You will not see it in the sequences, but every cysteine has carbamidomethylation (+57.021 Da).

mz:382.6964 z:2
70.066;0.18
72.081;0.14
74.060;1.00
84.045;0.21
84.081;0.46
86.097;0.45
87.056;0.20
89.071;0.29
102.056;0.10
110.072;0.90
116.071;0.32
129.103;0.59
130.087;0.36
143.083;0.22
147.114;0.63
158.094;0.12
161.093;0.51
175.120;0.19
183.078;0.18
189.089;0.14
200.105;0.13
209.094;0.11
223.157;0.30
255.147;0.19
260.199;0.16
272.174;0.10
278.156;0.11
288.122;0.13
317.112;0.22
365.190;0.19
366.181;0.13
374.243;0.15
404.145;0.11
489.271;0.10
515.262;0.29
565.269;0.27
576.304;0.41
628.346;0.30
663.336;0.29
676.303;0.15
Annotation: 74.060 -> a1; 147.114 -> y1; 129.103 -> y1-H2O; 161.093 -> a2; 84.081 -> immonium K-NH3; 86.097 -> immonium L/I; 576.304 -> y5; 130.087 -> y1-NH3; 663.336 -> y6; 317.112 -> int(SDN); 87.056 -> immonium N; 260.199 -> y2; 374.243 -> y3; 189.089 -> b2; 404.145 -> int(SSDN); 489.271 -> y4
Proposed sequence: TSSDNLK (high)
Modifications: none
Formula: C30H53N9O14
Theoretical neutral mass: 763.3712 Da
Explained intensity: 52%
Backbone bonds with an ion: 6 of 6
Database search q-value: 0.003
Source protein: Glucan 1,3-beta-glucosidase (BGL2, P15703)
Location: 299-305
Observed mass: 763.378 Da
Termini: one end was not made by the enzyme

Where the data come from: The sample was prepared from Saccharomyces cerevisiae. Freeze-dried yeast cells lysed in SDS buffer with heat and sonication, SP3 trypsin digestion; nanoflow C18 reversed-phase LC (26 min gradient) on Orbitrap Fusion, DDA, label-free (MaxQuant LFQ). Recorded for this sample: method: nano C18 LC, Orbitrap Fusion DDA, label-free. enzyme=trypsin. Dissociation method: HCD.